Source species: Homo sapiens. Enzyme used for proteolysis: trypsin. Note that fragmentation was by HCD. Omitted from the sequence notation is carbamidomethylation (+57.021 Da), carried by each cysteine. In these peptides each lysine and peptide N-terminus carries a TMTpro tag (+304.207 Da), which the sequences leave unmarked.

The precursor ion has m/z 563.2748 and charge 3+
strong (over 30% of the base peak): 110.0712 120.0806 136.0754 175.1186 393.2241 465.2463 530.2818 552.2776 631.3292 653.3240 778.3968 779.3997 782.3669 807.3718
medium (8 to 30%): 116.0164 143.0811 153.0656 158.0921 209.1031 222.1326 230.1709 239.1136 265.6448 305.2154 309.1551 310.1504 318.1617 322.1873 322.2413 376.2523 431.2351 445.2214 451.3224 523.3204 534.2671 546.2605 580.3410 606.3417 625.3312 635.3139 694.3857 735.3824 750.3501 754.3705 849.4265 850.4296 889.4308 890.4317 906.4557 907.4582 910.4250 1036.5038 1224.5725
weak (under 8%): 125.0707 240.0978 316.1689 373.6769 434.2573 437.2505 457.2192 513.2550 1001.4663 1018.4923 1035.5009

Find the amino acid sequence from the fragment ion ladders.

Precursor: m/z 563.2748; charge: 3+; neutral mass: 1686.803 Da.

y ladder, read from the C-terminal end, beginning with water plus a proton (19.018):
y1 175.1186: +156.1008 = R
y2 322.1873: +147.0687 = F
y3 393.2241: +71.0368 = A
y4 530.2818: +137.0577 = H
y5 631.3292: +101.0474 = T
y6 778.3968: +147.0676 = F
y7 906.4557: +128.0589 = Q
y8 1035.5009: +129.0452 = E
The last y ion falls 652.31 short of MH+, which corresponds to residues left unassigned

The b series is read from the N-terminus and starts from a proton (1.007):
b1 465.2463: +464.2390 = C(+57.02) with the terminal +304.21
b2 552.2776: +87.0313 = S
b3 653.3240: +101.0464 = T
b4 782.3669: +129.0429 = E
b5 910.4250: +128.0581 = Q

Peptide: CSTEQFTHAFR | calculated mass: 1686.811 Da.

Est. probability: 0.99
Identified fragments:
110.07 → H immonium
120.08 → F immonium
158.09 → y1-NH3
175.12 → y1
209.10 → int(HA)
239.11 → int(TH)
265.64 → y4²⁺
305.22 → intact tag
310.15 → int(THA)
316.17 → y5²⁺
322.19 → y2
393.22 → y3
437.25 → a1
445.22 → y7-NH3²⁺
457.22 → int(FTHA)
465.25 → b1
513.26 → y4-NH3
530.28 → y4
534.27 → b2-H2O
552.28 → b2
625.33 → a3
631.33 → y5
635.31 → b3-H2O
653.32 → b3
754.37 → a4
778.40 → y6
782.37 → b4
889.43 → y7-NH3
890.43 → y7-NH3 iso1
906.46 → y7
910.43 → b5
1035.50 → y8